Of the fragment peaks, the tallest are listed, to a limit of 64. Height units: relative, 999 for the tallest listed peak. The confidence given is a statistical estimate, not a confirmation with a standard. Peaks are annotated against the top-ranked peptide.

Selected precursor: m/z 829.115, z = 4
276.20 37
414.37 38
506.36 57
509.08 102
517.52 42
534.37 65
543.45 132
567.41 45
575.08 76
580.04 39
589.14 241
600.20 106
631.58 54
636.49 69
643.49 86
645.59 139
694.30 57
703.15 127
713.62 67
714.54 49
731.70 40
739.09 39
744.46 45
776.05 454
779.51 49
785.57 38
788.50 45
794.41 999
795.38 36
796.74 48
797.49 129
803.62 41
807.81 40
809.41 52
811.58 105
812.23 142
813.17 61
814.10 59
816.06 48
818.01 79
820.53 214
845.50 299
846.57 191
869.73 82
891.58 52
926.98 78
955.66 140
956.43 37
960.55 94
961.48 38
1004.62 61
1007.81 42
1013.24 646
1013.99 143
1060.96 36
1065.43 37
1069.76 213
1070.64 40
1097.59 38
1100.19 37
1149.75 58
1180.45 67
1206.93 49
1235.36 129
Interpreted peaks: y2 +TR (276.20), y4 +EE (534.37), y8 (960.55), y9 +H (1097.59), y13++ (812.23), y14++ +D (869.73), y16++ +GD (955.66), y17++ +N[Deamidated] (1013.24), y18++ +I (1069.76), y19++ +C[Carbamidomethyl] (1149.75), b2 +[TMT6plex]-LY (506.36), b3 +H (643.49), b4 +T (744.46), b7++ +TGN (509.08), b8++ +C[Carbamidomethyl] (589.14), b9++ +I (645.59), b10++ +N[Deamidated] (703.15), b16++ (1065.43), y7 or b5 (845.50), b19++ or y21++ (1235.36), y8 isotope (961.48)
What it could be:
* [TMT6plex]-LYHTTGNC[Carbamidomethyl]IN[Deamidated]GDDC[Carbamidomethyl]MFSHDPLTEETR	fair, 75%
* [TMT6plex]-LYHTTGN[Deamidated]C[Carbamidomethyl]INGDDC[Carbamidomethyl]MFSHDPLTEETR	speculative, 15%
The doubt is over which residue is modified.
From protein: Zinc finger CCCH domain-containing protein 4 (ZC3H4, Q9UPT8)
Organism: Homo sapiens
Observed mass: 3312.431 Da

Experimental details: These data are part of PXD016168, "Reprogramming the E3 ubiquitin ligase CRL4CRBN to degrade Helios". Species sampled: Homo sapiens. Experimental condition: run type: fraction series; strain: Jurkat; material: cells; health: T-cell acute lymphoblastic leukemia cell line; time: 4 hours; tmt channels: vehicle (DMSO) x3, ALV1 1 µM, ALV2 1 µM; fraction: 24. The peptides result from digestion with trypsin. Spectra were recorded on Orbitrap Fusion Lumos using CID fragmentation. Fragment tolerance: 0.5 m/z.